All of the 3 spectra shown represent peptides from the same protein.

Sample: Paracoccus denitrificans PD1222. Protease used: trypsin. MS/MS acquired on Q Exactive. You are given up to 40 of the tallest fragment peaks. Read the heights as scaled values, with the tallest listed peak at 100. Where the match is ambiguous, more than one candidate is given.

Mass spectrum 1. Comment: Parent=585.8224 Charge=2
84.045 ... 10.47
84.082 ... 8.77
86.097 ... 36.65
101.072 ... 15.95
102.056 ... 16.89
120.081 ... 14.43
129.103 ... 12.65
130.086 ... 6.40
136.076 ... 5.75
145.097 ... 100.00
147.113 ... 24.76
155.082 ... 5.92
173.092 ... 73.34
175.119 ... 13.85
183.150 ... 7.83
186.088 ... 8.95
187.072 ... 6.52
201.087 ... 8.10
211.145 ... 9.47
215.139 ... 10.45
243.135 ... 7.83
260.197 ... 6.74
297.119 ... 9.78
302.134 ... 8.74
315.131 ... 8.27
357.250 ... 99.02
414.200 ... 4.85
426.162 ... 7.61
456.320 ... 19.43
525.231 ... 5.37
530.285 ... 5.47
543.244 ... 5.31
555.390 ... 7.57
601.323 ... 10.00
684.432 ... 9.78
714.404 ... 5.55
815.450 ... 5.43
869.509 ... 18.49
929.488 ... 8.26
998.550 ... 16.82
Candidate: TAEGQEVVPLK (very strong)
Annotation: 84.045 [imm. E-H2O], 84.082 [imm. K-NH3], 86.097 [imm. L/I], 101.072 [imm. Q], 102.056 [imm. E], 129.103 [y1-H2O], 130.086 [y1-NH3], 145.097 [a2], 147.113 [y1], 155.082 [b2-H2O], 173.092 [b2], 183.150 [internal PL-CO], 186.088 [internal GQ], 187.072 [internal EG], 201.087 [internal AE], 211.145 [internal PL], 260.197 [y2], 297.119 [internal EGQ-H2O], 302.134 [b3], 315.131 [internal EGQ], 357.250 [y3], 414.200 [internal GQEV], 456.320 [y4], 555.390 [y5], 684.432 [y6], 869.509 [y8], 998.550 [y9]

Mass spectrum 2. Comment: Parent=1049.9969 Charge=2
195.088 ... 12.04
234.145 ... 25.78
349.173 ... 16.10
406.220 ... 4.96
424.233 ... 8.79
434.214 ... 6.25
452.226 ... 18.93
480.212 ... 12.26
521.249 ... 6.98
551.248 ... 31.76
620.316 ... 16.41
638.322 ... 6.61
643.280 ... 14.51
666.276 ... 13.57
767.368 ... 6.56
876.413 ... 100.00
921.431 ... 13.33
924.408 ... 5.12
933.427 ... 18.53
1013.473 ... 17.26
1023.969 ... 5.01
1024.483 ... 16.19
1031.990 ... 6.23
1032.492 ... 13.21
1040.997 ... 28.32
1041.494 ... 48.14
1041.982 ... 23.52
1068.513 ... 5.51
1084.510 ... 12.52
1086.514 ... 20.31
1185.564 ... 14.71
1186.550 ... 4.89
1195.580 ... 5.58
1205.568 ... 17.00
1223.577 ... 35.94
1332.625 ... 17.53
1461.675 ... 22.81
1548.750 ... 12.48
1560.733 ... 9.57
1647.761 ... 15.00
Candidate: EKGHSVEFTAHPLDAMDSK (very strong)
Annotation: 195.088 [internal GH], 234.145 [y2], 349.173 [y3], 424.233 [a4], 434.214 [b4-H2O], 452.226 [b4], 480.212 [y4], 521.249 [b5-H2O], 551.248 [y5], 620.316 [b6-H2O], 638.322 [b6], 643.280 [internal PLDAMD], 666.276 [y6], 767.368 [b7], 876.413 [y8], 921.431 [y17²⁺], 924.408 [b17-H2O²⁺], 933.427 [b17²⁺], 1013.473 [y9], 1040.997 [precursor-H2O²⁺], 1041.494 [precursor-NH3²⁺], 1068.513 [b10-H2O], 1084.510 [y10], 1086.514 [b10], 1185.564 [y11], 1195.580 [a11], 1205.568 [b11-H2O], 1223.577 [b11], 1332.625 [y12], 1461.675 [y13], 1548.750 [b14], 1560.733 [y14], 1647.761 [y15]

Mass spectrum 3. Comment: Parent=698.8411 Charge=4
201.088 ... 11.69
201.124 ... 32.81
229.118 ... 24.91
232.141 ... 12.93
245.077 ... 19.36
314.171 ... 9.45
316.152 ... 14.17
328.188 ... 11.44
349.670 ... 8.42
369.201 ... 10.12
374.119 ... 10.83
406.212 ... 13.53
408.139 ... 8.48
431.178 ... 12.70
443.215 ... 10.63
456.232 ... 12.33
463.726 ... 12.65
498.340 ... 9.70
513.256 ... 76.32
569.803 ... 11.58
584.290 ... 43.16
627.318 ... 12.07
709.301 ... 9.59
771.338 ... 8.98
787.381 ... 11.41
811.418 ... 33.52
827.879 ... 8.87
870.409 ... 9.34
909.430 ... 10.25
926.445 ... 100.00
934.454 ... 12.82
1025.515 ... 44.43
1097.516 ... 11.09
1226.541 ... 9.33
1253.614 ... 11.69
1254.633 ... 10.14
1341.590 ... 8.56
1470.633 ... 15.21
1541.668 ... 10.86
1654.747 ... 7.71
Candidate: LAEDEYFDKIDSIDIVDINAGSHGR (very strong)
Annotation: 201.088 [internal AE], 201.124 [internal SI], 229.118 [internal ID], 232.141 [y2], 245.077 [internal ED], 314.171 [b3], 316.152 [internal IDS], 328.188 [internal DIV], 349.670 [y7²⁺], 369.201 [y3], 374.119 [internal EDE], 406.212 [y8²⁺], 408.139 [internal DEY], 431.178 [internal DSID], 443.215 [internal DIVD], 456.232 [y4], 463.726 [y9²⁺], 513.256 [y5], 569.803 [y11²⁺], 584.290 [y6], 627.318 [y12²⁺], 811.418 [y8], 827.879 [b14²⁺], 926.445 [y9], 1025.515 [y10], 1253.614 [y12], 1654.747 [b14]

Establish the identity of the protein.
Carboxynorspermidine dehydrogenase (Pden_2955, A1B695).

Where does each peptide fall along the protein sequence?
EKGHSVEFTAHPLDAMDSK (50-68), LAEDEYFDKIDSIDIVDINAGSHGR (159-183), TAEGQEVVPLK (282-292).

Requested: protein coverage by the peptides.
Out of 407 residues, 55; that is 14%.